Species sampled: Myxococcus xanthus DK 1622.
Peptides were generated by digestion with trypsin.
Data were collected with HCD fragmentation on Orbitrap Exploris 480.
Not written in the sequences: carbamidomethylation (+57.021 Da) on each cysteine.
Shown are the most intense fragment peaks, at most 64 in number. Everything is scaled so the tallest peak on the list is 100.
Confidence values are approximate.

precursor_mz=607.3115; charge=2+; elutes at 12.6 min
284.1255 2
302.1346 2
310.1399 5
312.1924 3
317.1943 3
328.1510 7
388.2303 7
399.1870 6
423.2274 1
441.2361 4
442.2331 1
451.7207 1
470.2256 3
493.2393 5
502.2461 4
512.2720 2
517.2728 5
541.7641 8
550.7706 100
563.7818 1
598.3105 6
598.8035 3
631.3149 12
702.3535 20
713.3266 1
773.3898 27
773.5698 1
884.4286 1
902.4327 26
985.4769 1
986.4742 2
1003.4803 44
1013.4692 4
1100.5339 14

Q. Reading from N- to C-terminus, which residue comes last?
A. R, that is, arginine.

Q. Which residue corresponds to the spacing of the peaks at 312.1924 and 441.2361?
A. Gap of 129.0437 observed, consistent with residue mass 129.0426 for glutamate (E).

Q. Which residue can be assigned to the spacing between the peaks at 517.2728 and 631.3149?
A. The separation is 114.0421, consistent with asparagine (N) at residue mass 114.0429.

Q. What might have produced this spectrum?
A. IPTEAANEAAAR
Confidence: 99%

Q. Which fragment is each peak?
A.
- 317.1943: y3
- 388.2303: y4
- 517.2728: y5
- 631.3149: y6
- 702.3535: y7
- 773.3898: y8
- 902.4327: y9
- 451.7207: y9²⁺
- 1003.4803: y10
- 502.2461: y10²⁺
- 1100.5339: y11
- 550.7706: y11²⁺
- 312.1924: b3
- 441.2361: b4
- 512.2720: b5
- 884.4286: y9-H2O
- 985.4769: y10-H2O
- 493.2393: y10-H2O²⁺
- 541.7641: y11-H2O²⁺
- 423.2274: b4-H2O
- 598.3105: parent-H2O²⁺
- 598.8035: parent-NH3²⁺
- 284.1255: internal TEA-H2O
- 302.1346: internal TEA
- 310.1399: internal PTE-H2O
- 328.1510: internal PTE
- 399.1870: internal PTEA
- 470.2256: internal PTEAA
- 986.4742: y10-H2O+i

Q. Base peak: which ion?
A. The ion y11²⁺ accounts for m/z 550.7706: the last 11 residues (PTEAANEAAAR), charge 2+.

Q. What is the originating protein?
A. Adventurous gliding motility protein AgmX (agmX, Q1D2V2), residues 110 to 121.

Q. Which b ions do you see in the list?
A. b3, b4 and b5.